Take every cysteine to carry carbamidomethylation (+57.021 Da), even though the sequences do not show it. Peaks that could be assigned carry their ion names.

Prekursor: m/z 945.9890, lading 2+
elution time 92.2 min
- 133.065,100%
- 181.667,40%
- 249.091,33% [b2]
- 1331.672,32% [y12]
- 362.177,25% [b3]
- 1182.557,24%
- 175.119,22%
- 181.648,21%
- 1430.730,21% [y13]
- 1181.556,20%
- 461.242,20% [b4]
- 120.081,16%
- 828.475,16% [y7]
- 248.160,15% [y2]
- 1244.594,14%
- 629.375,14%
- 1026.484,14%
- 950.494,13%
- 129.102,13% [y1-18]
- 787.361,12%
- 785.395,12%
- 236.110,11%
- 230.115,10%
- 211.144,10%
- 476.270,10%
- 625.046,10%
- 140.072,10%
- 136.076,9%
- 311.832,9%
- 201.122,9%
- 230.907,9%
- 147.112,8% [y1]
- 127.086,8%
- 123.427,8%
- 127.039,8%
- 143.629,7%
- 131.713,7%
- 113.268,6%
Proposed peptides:
1. M[+15.9949]TIVVSAEDTPLEQITK [probable, 90%]
Modified residues: oxidation on M1
Molecular formula: C81H139N19O30S
Calculated monoisotopic mass: 1889.9656 Da
Precursor error: -1.1 ppm
Intensity explained: 28%
Bonds covered: 7 of 16
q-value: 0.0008
Protein match: Putative acetolactate synthase small subunit (ilvH, P9WKJ3)
Protein positions: 49-65
Protein's organism: Mycobacterium tuberculosis
Observed mass: 1889.963 Da
Stretches of unproven order: M1-T2, S6-T10, P11-I15

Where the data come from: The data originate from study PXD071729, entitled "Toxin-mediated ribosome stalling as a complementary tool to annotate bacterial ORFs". Derived from Mycobacterium tuberculosis H37Rv. The study uses induction of the ribosome-stalling toxin VapC4 in Mycobacterium tuberculosis to find newly synthesized proteins and help annotate open reading frames. A vapC4 expression plasmid was induced (or not) with anhydrotetracycline in a parental strain and a vapBC4 deletion strain, and nascent proteins were labelled and enriched. The protease here was trypsin. The instrument was Orbitrap Eclipse.